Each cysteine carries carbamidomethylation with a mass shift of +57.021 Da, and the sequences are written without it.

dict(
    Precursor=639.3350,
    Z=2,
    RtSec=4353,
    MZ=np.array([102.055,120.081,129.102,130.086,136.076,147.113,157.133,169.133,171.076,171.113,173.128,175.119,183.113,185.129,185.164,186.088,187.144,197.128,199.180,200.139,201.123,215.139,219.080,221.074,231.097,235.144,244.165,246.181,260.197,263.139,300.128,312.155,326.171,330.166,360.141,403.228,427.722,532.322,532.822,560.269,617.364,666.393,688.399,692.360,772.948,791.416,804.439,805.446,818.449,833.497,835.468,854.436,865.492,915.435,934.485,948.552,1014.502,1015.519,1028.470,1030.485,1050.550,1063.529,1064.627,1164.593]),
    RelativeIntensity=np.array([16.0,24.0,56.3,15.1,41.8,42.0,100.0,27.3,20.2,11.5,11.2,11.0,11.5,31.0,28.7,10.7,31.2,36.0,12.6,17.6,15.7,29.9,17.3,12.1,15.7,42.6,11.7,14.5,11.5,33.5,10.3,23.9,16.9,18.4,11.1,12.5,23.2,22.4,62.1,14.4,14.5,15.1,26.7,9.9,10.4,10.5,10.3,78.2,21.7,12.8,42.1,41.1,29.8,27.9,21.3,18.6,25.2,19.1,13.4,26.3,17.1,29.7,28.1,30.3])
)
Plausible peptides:
  ITEEPFSIDVK [confident, 99%]
Chemical formula: C58H92N12O20 | Theoretical neutral mass: 1276.6551 Da | Mass error: +0.3 ppm | Explained intensity: 29% | Bond coverage: 5 of 10 | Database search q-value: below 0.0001 | Order not fixed by the main ion series: I1-T2, P5-D9
Peak labels:
102.055 → E immonium
120.081 → F immonium
129.102 → y1-H2O
130.086 → y1-NH3
147.113 → y1
187.144 → a2
197.128 → b2-H2O
215.139 → b2
246.181 → y2
326.171 → b3-H2O
360.141 → internal-TEE
403.228 → y7^2
560.269 → internal-PFSID
805.446 → y7
934.485 → y8
1063.529 → y9

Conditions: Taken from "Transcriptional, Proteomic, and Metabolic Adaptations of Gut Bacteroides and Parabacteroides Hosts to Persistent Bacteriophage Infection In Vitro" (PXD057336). The peptides come from proteins digested with trypsin. The spectra come from Orbitrap Exploris 480, and fragmentation was by HCD.